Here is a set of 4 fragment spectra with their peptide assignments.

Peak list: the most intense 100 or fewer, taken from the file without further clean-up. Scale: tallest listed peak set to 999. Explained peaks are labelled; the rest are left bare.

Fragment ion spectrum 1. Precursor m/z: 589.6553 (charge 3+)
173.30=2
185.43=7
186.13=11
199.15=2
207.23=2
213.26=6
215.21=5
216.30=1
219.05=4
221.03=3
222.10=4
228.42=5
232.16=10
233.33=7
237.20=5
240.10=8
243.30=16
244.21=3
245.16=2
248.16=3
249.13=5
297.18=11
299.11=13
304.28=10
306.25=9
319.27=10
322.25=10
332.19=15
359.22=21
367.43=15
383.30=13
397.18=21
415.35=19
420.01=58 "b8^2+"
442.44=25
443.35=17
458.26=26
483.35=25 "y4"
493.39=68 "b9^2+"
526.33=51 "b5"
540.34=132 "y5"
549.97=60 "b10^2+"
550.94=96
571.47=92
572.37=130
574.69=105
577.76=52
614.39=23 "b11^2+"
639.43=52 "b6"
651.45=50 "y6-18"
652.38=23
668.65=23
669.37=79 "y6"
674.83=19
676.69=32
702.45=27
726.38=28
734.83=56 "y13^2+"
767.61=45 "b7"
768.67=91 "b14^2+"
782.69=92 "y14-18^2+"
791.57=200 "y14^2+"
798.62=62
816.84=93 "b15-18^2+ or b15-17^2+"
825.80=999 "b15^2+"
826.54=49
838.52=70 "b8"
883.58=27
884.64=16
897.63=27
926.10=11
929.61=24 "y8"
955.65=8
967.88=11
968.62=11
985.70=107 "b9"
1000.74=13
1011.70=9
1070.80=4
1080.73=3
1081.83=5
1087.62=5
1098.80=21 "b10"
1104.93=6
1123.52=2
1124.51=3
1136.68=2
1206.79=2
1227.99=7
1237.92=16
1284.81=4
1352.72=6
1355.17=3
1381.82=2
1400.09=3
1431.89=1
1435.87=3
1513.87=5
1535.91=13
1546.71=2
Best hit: NAINLLQAFLEGDK(+8)NV
Posterior probability: 0.99
PTMs: a heavy SILAC label on K14; Theoretical neutral mass: 1765.9454 Da; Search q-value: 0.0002; Observed mass: 1765.944 Da

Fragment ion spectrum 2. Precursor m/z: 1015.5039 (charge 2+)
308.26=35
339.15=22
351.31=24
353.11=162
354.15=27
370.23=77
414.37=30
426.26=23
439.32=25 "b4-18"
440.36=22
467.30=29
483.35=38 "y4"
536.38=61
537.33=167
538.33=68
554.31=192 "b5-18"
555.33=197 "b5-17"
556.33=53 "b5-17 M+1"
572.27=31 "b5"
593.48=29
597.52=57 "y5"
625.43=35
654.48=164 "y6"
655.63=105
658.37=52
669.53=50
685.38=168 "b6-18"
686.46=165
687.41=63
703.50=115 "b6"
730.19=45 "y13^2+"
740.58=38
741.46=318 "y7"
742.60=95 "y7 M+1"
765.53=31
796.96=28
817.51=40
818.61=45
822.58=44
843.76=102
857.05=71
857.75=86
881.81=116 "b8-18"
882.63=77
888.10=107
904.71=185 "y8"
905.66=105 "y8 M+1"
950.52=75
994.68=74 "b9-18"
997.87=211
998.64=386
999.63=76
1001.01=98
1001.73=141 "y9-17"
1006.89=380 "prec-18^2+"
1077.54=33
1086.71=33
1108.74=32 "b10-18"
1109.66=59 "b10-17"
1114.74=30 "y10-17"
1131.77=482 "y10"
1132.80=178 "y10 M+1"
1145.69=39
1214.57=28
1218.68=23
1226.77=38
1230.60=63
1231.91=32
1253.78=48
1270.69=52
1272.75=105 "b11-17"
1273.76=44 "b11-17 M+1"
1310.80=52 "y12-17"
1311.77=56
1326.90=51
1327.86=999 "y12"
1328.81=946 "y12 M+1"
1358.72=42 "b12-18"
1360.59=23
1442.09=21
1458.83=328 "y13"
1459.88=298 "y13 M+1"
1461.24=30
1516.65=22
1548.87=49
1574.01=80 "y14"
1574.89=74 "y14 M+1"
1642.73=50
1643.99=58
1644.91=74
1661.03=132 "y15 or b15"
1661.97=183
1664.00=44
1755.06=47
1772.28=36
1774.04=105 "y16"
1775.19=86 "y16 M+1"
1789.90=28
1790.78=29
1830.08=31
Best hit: QQLSDMPVINYSGNIQGR(+10)
Posterior probability: 0.99
PTMs: a heavy SILAC label on R18; Theoretical neutral mass: 2028.9926 Da; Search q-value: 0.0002; Observed mass: 2028.993 Da

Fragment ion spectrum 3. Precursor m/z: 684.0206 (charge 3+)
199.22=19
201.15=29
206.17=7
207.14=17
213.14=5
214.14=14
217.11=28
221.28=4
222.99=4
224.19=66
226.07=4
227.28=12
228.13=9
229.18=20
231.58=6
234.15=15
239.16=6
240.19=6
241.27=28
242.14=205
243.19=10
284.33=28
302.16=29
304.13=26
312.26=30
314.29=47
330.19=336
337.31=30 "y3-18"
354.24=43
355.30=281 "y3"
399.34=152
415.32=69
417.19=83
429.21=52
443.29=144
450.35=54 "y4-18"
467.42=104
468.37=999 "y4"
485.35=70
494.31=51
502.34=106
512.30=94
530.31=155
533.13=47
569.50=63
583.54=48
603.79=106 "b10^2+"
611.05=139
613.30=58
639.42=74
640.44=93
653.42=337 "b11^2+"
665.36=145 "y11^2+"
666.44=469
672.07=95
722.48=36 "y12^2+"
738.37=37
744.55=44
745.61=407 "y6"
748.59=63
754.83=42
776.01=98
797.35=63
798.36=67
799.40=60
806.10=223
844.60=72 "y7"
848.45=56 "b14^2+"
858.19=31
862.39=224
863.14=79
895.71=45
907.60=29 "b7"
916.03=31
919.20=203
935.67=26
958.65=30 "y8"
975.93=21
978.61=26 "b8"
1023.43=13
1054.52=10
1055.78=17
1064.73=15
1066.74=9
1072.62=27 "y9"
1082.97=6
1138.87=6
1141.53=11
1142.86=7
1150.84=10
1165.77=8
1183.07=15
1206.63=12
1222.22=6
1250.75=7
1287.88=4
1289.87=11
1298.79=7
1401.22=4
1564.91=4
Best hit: YTTIQNWANNVYNLVTK(+8)
Posterior probability: 0.99
PTMs: a heavy SILAC label on K17; Theoretical neutral mass: 2049.0411 Da; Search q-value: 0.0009; Observed mass: 2049.040 Da

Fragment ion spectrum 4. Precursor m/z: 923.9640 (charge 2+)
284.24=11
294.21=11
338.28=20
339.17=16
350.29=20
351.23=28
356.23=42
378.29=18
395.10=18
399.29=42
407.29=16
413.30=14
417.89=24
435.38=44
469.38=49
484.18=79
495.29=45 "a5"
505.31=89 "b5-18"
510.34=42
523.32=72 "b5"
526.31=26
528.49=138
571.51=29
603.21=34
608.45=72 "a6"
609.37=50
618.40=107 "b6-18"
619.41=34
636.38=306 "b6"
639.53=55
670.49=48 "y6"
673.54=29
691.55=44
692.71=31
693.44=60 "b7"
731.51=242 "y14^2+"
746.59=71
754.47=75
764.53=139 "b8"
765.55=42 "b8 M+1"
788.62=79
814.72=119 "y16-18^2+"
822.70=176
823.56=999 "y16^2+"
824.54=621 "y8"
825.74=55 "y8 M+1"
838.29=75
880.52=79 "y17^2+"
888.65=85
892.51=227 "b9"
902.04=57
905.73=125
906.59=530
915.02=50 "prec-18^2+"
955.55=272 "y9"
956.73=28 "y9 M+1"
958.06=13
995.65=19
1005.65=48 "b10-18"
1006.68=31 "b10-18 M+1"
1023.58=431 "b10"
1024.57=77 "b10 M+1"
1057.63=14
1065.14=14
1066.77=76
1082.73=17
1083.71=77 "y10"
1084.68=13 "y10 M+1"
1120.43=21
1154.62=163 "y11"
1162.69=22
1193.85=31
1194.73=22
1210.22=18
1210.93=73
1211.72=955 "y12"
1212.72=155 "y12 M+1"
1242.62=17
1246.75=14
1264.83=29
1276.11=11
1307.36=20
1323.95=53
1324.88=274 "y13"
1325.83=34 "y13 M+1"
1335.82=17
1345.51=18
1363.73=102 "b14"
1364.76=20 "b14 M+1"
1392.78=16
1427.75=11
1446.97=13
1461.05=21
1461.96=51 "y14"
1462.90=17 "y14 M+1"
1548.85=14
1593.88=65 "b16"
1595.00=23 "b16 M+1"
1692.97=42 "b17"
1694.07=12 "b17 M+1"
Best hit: SNPSHIGAQMPGSVTEVK(+8)
Posterior probability: 0.99
PTMs: a heavy SILAC label on K18; Theoretical neutral mass: 1845.9134 Da; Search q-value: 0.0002; Observed mass: 1845.913 Da

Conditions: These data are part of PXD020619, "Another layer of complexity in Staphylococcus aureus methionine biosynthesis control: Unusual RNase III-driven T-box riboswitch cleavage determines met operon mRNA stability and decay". The sample was prepared from Staphylococcus aureus subsp. aureus str. Newman. Proteins were cut into peptides with trypsin. Fragment m/z values are accurate only to about 0.5.